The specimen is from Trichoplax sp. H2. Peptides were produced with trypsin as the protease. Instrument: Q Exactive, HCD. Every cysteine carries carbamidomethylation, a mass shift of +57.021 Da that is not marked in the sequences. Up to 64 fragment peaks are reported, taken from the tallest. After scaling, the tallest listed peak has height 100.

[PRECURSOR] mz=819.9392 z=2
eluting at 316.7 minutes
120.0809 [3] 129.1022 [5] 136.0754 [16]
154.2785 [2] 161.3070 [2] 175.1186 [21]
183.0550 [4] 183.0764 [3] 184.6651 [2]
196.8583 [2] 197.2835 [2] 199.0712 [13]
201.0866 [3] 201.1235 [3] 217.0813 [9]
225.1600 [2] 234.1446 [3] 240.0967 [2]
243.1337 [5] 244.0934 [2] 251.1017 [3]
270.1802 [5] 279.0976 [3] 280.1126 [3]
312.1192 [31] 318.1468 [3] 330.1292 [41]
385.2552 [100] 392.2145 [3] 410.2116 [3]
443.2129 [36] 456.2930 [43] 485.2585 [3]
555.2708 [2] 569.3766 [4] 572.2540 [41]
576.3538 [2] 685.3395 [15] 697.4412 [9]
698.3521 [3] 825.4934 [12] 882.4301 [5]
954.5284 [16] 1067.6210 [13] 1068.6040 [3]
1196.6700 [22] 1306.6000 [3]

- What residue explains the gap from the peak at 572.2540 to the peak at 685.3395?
  The gap is 113.0855, which matches leucine or isoleucine (L/I), residue mass 113.0841.

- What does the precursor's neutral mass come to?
  The m/z less the proton mass (1.00728), all multiplied by 2, is 1637.864 Da.

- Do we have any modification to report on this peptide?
  Yes, acetylation on the N-terminus.

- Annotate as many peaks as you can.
  m/z 175.1186: y1 +R
m/z 385.2552: y3 +PL
m/z 456.2930: y4 +A
m/z 569.3766: y5 +L
m/z 697.4412: y6 +Q
m/z 825.4934: y7 +Q
m/z 954.5284: y8 +E
m/z 1067.6210: y9 +I
m/z 1196.6700: y10 +E
m/z 201.0866: b2 +[Acetyl]-AS
m/z 330.1292: b3 +E
m/z 443.2129: b4 +I
m/z 572.2540: b5 +E
m/z 685.3395: b6 +I
m/z 183.0764: b2-H2O
m/z 312.1192: b3-H2O
m/z 199.0712: int(SE-H2O)
m/z 217.0813: int(SE)
m/z 243.1337: int(EI)
m/z 485.2585: int(EIEI)

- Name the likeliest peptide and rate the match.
  [Acetyl]-ASEIEIEQQLAPLR
ID confidence: 0.99

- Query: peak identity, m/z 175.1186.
  m/z 175.1186 is assigned as y1, that is, the last residue (R), charge 1+.